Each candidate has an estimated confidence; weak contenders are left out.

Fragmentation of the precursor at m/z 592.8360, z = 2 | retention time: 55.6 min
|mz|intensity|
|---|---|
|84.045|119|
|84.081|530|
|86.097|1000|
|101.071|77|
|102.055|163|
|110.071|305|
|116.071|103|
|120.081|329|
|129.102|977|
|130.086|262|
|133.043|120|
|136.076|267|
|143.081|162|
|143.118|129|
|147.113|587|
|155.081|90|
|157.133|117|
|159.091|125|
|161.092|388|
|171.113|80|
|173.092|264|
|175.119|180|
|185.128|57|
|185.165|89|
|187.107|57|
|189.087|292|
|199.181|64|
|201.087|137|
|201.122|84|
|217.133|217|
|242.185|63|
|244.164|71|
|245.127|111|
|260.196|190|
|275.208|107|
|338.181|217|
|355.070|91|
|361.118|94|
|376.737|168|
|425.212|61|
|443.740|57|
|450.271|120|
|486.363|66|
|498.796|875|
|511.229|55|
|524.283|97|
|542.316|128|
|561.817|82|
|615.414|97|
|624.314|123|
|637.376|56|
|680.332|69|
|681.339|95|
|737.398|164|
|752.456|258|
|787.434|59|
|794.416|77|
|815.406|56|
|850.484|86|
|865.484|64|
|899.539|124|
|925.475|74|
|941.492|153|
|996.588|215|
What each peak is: {"147.11": "y1 +K", "260.20": "y2 +L", "486.36": "y4 +LL", "615.41": "y5 +E", "376.74": "y6^2+ +H", "899.54": "y7 +F", "450.27": "y7^2+", "996.59": "y8 +P", "498.80": "y8^2+", "542.32": "y9^2+ +S", "189.09": "b2 +TS", "925.48": "b8", "129.10": "y1-H2O", "130.09": "y1-NH3", "242.19": "y2-H2O", "161.09": "a2", "217.13": "int(PF-CO)", "245.13": "int(PF)", "511.23": "int(PFHE)", "624.31": "int(PFHEL)", "737.40": "int(PFHELL)", "84.05": "Imm-E-H2O", "84.08": "Imm-K-NH3", "86.10": "Imm-L/I", "102.06": "Imm-E", "110.07": "Imm-H", "120.08": "Imm-F"}
Plausible peptides:
1. TSPFHELLLK (prob. 0.99)
PTMs: none; Chemical formula: C56H89N13O15; Monoisotopic mass: 1183.6601 Da; Matched intensity: 66%; Neutral mass: 1183.657 Da

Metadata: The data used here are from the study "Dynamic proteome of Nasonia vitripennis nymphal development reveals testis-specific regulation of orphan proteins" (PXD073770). The sample was sourced from Nasonia vitripennis. Digestion of the proteins employed trypsin. Data were collected on Q Exactive HF.